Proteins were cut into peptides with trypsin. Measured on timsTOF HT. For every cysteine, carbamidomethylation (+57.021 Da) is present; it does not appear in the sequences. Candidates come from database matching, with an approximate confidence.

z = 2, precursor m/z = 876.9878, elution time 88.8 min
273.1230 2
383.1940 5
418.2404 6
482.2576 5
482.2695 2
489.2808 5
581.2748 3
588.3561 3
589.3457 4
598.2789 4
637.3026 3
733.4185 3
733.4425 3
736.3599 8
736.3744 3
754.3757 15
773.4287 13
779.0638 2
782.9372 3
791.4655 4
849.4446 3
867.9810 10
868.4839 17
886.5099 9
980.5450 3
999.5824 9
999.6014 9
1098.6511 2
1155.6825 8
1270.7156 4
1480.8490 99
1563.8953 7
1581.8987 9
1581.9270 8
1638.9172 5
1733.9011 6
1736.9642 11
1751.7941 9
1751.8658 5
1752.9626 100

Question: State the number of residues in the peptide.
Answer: 18 residues long.

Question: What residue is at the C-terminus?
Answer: Arginine (R).

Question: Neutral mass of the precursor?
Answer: Using (m/z − 1.00728) × 2, the mass is 1751.961 Da.

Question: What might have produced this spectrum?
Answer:
  NGTPIDGVLINAVASVGR: 99%

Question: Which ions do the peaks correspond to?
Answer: y4 418.2404, y5 489.2808, y6 588.3561, y8 773.4287, y9 886.5099, y10 999.6014, y11 1098.6511, y12 1155.6825, y13 1270.7156, y15 1480.8490, y16 1581.8987, y16^2 791.4655, y17 1638.9172, b3 273.1230, b6 598.2789, b8 754.3757, b10 980.5450, y16-H2O 1563.8953, y16-NH3^2 782.9372, b7-H2O 637.3026, b8-H2O 736.3599, b9-H2O 849.4446, precursor-H2O^2 867.9810, precursor-NH3^2 868.4839, precursor 1752.9626, internal PIDG 383.1940

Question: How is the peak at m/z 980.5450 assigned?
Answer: Peak m/z 980.5450 -> b10: the first 10 residues (NGTPIDGVLI), charge 1+.

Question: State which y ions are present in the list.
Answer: y4, y5, y6, y8, y9, y10, y11, y12, y13, y15, y16 and y17.

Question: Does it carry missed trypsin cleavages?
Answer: No.